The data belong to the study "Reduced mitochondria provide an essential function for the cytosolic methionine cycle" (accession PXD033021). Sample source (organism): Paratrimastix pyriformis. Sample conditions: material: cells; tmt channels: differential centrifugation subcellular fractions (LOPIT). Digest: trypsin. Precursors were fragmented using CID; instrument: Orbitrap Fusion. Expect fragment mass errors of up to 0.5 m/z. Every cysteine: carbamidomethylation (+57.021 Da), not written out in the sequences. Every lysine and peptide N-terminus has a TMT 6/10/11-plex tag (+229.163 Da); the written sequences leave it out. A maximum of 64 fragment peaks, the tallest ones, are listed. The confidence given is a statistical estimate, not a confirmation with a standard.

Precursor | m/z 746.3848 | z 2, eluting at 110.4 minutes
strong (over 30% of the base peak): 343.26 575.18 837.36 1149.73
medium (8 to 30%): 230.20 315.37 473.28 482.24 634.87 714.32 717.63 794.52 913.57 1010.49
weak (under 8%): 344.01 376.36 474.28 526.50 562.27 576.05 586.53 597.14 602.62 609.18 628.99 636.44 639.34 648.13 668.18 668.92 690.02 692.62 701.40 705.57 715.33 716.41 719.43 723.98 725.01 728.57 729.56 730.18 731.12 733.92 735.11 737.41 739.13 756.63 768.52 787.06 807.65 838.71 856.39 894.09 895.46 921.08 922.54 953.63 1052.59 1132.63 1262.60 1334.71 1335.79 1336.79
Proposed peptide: LPPVMQDCFR
Confidence: 98%
Competing matches: none close
Modified residues: only the fixed ones; Elemental formula: C63[13C]4H107N16[15N]O17S2; Bonds covered: 5 of 9; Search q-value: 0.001; Neutral mass: 1490.755 Da; Residues whose order the peaks leave open: P3-V4, M5-Q6, C8-R10
Identified fragments: a1 = 315.37; b1 = 343.26; y3 = 482.24; y9++ = 575.18; y4 = 597.14; b4 = 636.44; precursor-H2O++ = 737.41; y6 = 856.39; b6 = 895.46; b7 = 1010.49; y8 = 1052.59; y9 = 1149.73